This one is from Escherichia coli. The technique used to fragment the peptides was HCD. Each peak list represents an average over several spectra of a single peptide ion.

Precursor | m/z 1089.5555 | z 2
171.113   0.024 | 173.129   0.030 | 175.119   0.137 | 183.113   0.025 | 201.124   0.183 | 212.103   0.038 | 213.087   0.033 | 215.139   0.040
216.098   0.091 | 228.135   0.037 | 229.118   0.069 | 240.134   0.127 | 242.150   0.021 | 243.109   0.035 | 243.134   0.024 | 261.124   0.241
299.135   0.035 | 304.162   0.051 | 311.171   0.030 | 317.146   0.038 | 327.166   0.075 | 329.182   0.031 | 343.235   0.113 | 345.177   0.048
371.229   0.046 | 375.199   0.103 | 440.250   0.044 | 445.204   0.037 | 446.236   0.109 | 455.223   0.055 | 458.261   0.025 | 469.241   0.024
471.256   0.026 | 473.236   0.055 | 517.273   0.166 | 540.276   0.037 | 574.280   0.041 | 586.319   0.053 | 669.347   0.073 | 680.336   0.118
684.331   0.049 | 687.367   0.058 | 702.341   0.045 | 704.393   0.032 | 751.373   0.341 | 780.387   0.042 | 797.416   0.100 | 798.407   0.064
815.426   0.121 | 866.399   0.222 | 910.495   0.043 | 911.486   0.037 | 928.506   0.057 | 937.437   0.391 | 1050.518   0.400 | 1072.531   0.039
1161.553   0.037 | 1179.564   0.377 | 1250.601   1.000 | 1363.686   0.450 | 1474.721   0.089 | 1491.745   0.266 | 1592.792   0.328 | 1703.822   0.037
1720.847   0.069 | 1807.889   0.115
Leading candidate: ISGLSQTQIAELADAYAAAER
ID confidence: firm
Formula: C93H152N26O34
Calculated monoisotopic mass: 2177.0964 Da
Explained intensity: 86%
Source protein: Protein YdeP (ydeP, P77561)
Protein positions: 340-360
Residues the ladder does not order: I1-S2, G3-L4
Explained peaks: internal GL 171.113 | a2 173.129 | y1 175.119 | b2-H2O 183.113 | b2 201.124 | internal EL-CO 215.139 | internal SQ 216.098 | b3-H2O 240.134 | internal QI 242.150 | internal EL 243.134 | internal SQT-H2O 299.135 | y2 304.162 | internal LSQ-H2O 311.171 | internal SQT 317.146 | internal LSQ 329.182 | a4 343.235 | internal SGLS 345.177 | b4 371.229 | y3 375.199 | b5-H2O 440.250 | internal SQTQ 445.204 | y4 446.236 | b5 458.261 | internal QTQI 471.256 | y5 517.273 | b6 586.319 | y6 680.336 | b7 687.367 | y7 751.373 | b8-H2O 797.416 | b8-NH3 798.407 | b8 815.426 | y8 866.399 | b9-H2O 910.495 | b9-NH3 911.486 | b9 928.506 | y9 937.437 | y10 1050.518 | y11-H2O 1161.553 | y11 1179.564 | y12 1250.601 | y13 1363.686 | y14-NH3 1474.721 | y14 1491.745 | y15 1592.792 | y16-NH3 1703.822 | y16 1720.847 | y17 1807.889